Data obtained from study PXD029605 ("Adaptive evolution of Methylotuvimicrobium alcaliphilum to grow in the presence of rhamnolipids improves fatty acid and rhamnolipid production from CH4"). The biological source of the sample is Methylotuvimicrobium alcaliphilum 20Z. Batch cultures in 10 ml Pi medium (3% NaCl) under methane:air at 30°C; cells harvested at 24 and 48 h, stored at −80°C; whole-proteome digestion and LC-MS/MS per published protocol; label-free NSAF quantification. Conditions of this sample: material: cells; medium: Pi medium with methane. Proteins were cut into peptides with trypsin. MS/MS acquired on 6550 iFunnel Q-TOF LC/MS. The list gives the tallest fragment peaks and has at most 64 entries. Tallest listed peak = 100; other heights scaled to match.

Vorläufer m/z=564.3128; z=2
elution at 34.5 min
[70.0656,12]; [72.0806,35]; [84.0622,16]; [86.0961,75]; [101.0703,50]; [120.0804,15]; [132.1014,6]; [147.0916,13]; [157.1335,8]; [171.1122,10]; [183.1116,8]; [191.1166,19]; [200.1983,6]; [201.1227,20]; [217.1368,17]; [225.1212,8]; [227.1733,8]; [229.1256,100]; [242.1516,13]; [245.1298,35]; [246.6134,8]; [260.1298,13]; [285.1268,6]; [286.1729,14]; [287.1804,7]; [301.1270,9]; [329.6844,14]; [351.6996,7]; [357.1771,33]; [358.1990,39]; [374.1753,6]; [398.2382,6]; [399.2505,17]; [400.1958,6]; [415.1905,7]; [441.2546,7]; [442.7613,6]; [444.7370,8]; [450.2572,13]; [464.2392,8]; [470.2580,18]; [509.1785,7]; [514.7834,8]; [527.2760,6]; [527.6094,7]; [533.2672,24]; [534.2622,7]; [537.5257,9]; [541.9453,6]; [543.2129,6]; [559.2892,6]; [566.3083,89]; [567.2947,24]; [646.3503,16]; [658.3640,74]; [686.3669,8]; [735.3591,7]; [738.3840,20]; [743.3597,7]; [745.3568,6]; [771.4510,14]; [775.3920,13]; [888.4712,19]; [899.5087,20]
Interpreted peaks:
  658.3640 y5
  329.6844 y5++
  771.4510 y6 +L
  899.5087 y7 +Q
  450.2572 y7++
  514.7834 y8++ +E
  357.1771 b3 +VEQ
  470.2580 b4 +L
  441.2546 y7-H2O++
  201.1227 a2
  70.0656 Imm-P
  72.0806 Imm-V
  86.0961 Imm-L/I
  101.0703 Imm-Q
Proposed peptide: VEQLPSIWR
How sure: very likely, 95%
Modified residues: none
Monoisotopic mass: 1126.6135 Da
Error: -2.2 ppm
Matched intensity: 35%
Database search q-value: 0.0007
Protein: Nitrite reductase [NAD(P)H] large subunit (nirB, G4SVJ2)
Position in protein: 609-617
Neutral mass: 1126.611 Da
Residues the ladder does not order: P5-R9